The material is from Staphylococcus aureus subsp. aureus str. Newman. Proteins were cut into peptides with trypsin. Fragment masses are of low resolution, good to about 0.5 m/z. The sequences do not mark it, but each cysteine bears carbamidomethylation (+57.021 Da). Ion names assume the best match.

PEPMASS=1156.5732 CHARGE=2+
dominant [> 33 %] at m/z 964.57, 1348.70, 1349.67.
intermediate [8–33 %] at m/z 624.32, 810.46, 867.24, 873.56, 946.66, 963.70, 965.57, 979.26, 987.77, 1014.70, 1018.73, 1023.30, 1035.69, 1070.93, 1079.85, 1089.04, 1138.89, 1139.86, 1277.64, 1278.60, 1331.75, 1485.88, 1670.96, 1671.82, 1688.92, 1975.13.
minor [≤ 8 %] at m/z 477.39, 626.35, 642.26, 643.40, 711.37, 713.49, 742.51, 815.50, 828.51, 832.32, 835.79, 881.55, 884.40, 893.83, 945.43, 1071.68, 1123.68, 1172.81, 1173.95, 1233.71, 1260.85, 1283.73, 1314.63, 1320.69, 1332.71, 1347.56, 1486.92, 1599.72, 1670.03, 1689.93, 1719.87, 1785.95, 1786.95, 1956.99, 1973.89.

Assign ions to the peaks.
964.57 y9+ | 1348.70 b12+ | 1349.67 b12+ iso1 | 965.57 y9+ iso1 | 1035.69 y10+ | 1079.85 b20++ | 987.77 b18++ | 1277.64 b11+ | 1331.75 b12-NH3+ | 1485.88 y14+ | 624.32 b5-H2O+ | 810.46 b7-NH3+ or y7+ | 1278.60 b11+ iso1 | 1671.82 b15-NH3+ | 1023.30 b19++ | 1018.73 y19++ | 873.56 b16++ | 946.66 y9-H2O+ | 1670.96 y16+ | 1688.92 b15+ | 1332.71 b12-NH3+ iso1 | 1486.92 y14+ iso1 | 1786.95 y17+ iso1 | 1123.68 b10-NH3+ | 1320.69 a12+ | 1785.95 y17+ | 713.49 b6+ | 1973.89 b18+ | 1689.93 b15+ iso1 | 1283.73 y12-NH3+ | 1956.99 b18-NH3+ | 1172.81 y11+ | 884.40 b8+

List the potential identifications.
FENK[Label:13C(6)15N(2)]DANGQQHAPGWGLDALK[Label:13C(6)15N(2)] [0.99]